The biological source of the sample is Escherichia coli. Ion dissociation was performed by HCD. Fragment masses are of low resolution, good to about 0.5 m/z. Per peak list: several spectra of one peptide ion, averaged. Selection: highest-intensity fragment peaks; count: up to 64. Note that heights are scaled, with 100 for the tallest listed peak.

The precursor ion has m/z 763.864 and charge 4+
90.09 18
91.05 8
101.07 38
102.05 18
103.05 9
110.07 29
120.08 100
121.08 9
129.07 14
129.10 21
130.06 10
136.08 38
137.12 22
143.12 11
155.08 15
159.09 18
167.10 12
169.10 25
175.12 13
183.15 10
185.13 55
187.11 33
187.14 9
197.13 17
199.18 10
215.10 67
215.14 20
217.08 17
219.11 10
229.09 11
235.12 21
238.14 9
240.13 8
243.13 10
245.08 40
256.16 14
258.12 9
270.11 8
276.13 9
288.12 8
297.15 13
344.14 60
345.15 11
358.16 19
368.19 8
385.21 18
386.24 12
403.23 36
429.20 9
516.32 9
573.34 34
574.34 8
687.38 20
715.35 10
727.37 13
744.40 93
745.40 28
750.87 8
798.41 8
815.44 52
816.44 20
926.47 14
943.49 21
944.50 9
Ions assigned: {"687.38": "y12++", "215.10": "b2 +VD", "344.14": "b3 +E", "744.40": "b7", "197.13": "b2-H2O", "187.11": "a2", "229.09": "y2-H2O or b4++", "110.07": "imm. H", "120.08": "imm. F", "136.08": "imm. Y", "159.09": "imm. W", "745.40": "b7 iso1"}
Peptide: VDEIATDVDK[+0.9840]TPHAWYFQQAGN[+0.9840]GIFAR[+0.9840] - 40%; else VDEIATDVDK[+0.9840]TPHAWYFQ[+0.9840]QAGN[+0.9840]GIFAR - 10%; else VDEIATDVDK[+0.9840]TPHAWYFQQ[+0.9840]AGN[+0.9840]GIFAR - 10%; else VDEIATDVDK[+0.9840]TPHAWYFQQ[+0.9840]AGNGIFAR[+0.9840] - 10%; else anything else - 30%